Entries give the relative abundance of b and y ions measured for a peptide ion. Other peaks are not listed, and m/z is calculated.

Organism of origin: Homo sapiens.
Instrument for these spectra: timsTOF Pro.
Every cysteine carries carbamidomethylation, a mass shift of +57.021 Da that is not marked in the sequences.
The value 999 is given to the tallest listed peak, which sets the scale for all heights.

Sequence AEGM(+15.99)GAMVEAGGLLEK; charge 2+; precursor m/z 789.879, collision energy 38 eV
258.1085 850 b3
276.1554 858 y2
389.2395 708 y3
405.1439 684 b4
502.3235 661 y4
533.2025 999 b6
559.3450 920 y5
616.3665 425 y6
664.2429 519 b7
687.4036 661 y7
763.3113 574 b8
816.4462 763 y8
915.5146 999 y9
1046.5551 464 y10
1117.5922 212 y11
1174.6136 472 y12
1303.6021 503 b14
1378.6705 456 y14

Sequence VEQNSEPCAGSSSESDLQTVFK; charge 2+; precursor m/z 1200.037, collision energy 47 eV
294.1812 628 y2
393.2496 446 y3
471.2198 830 b4
494.2973 446 y4
558.2518 574 b5
622.3559 304 y5
687.2944 999 b6
735.4399 493 y6
850.4669 378 y7
937.4989 250 y8
1015.4149 540 b9
1066.5415 297 y9
1072.4364 547 b10
1159.4684 128 b11
1240.6056 479 y11
1246.5005 500 b12
1384.6591 560 y13
1462.5751 412 b14

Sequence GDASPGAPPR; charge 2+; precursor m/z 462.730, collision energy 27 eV
331.1248 245 b4
369.2245 700 y3
440.2616 309 y4
497.2831 547 y5
556.2361 146 b7
594.3358 999 y6
653.2889 213 b8
681.3679 402 y7
752.4050 181 y8

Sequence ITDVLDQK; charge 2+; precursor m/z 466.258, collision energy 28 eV
390.1983 485 y3
503.2824 577 y4
602.3508 577 y5
717.3777 337 y6
785.4040 582 b7
818.4254 999 y7

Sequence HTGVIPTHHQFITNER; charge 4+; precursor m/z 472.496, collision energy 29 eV
239.1139 345 b2
296.1353 393 b3
395.2037 445 b4
418.2045 377 y3
490.7567 417 b9++
508.2878 570 b5
519.2521 999 y4
522.7647 498 y8++
554.7859 385 b10++
591.2941 361 y9++
605.3406 100 b6
628.3202 329 b11++
632.3362 498 y5
641.8180 566 y10++
690.3444 341 y11++
706.3882 277 b7
779.4046 670 y6
843.4471 261 b8
907.4632 297 y7
1044.5221 337 y8

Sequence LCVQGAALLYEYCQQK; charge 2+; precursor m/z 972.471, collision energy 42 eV
373.1904 615 b3
403.2299 739 y3
501.2490 672 b4
558.2704 874 b5
563.2606 634 y4
629.3076 932 b6
700.3447 999 b7
726.3239 653 y5
813.4287 864 b8
855.3665 480 y6
926.5128 672 b9
1018.4299 605 y7
1089.5762 423 b10
1131.5139 432 y8
1218.6188 115 b11
1315.6351 471 y10
1386.6722 480 y11

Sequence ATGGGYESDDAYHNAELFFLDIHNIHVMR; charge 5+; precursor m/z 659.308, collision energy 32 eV
385.2105 85 y6++
453.7400 753 y7++
507.2198 807 b6
510.2820 699 y8++
542.2867 730 y4
567.7955 753 y9++
624.3375 361 y10++
636.2624 768 b7
655.3708 538 y5
697.8717 999 y11++
769.4138 599 y6
771.4059 838 y12++
819.8188 983 b16++
906.4727 699 y7
1019.5567 469 y8
1053.5387 630 y17++
1134.5836 815 y9
1247.6677 630 y10

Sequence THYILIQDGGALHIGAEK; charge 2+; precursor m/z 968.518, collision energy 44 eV
402.1772 999 b3
515.2612 492 b4
628.3453 485 b5
654.3569 652 y6
741.4294 847 b6
869.4880 145 b7
952.5211 333 y10
984.5149 311 b8
1067.5480 601 y11
1195.6066 434 y12
1308.6907 528 y13
1534.8588 492 y15

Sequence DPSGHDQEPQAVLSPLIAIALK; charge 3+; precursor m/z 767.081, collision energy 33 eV
419.7917 626 y8++
494.1994 424 b5
515.3552 973 y5
519.8497 564 y10++
546.2231 450 b10++
569.3839 305 y11++
581.7416 947 b11++
628.4392 492 y6
631.2758 999 b12++
687.8179 616 b13++
717.4581 124 y14++
737.2849 399 b7
741.5233 305 y7
838.5760 642 y8
866.3275 502 b8
925.6081 274 y9
1038.6921 300 y10
1091.4388 109 b10
1137.7605 326 y11
1208.7977 336 y12

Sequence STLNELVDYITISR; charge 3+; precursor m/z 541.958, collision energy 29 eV
262.1510 465 y2
375.2350 412 y3
476.2827 999 y4
545.2566 333 b5
589.3668 639 y5
658.3406 391 b6
718.3932 518 y12++
752.4301 275 y6
867.4570 344 y7
966.5255 243 y8